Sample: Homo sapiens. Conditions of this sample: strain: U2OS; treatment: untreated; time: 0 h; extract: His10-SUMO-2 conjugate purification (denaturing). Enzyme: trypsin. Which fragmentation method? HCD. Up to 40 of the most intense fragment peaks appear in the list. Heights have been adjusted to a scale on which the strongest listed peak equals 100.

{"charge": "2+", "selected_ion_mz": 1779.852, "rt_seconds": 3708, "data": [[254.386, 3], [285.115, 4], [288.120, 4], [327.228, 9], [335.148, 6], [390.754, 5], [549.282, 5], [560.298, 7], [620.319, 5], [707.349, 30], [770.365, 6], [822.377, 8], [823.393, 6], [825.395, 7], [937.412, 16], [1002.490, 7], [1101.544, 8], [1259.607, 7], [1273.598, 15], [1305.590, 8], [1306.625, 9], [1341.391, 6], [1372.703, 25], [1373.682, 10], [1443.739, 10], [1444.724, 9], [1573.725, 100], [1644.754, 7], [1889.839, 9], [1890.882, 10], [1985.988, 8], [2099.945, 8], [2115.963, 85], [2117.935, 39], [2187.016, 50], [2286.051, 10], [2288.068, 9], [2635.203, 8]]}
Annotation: 1573.725: y16, 2115.963: y22, 2187.016: y23, 707.349: y6, 1372.703: b15, 937.412: y8, 1443.739: b16, 2286.051: y24, 1889.839: y20, 1305.590: y12, 1985.988: b22, 822.377: y7, 1644.754: y17, 335.148: y2, 770.365: b9-H2O, 549.282: y4, 620.319: y5, 288.120: internal EGT
Candidates:
1. LASPSGSTSSGLEVVAPEGTSAPGGGPGTLDDSATIC(+57.02)R (prob. 90%)
Modifications: carbamidomethylation on C37
Monoisotopic mass: 3557.6791 Da
Intensity explained: 68%
Backbone bonds with an ion: 13 of 37
Species: Homo sapiens
Measured neutral mass: 3557.689 Da
Residues whose order the peaks leave open: L1-V14, P17-E18, G19-S21, P23-G26, P27-L30, T35-I36, C37-R38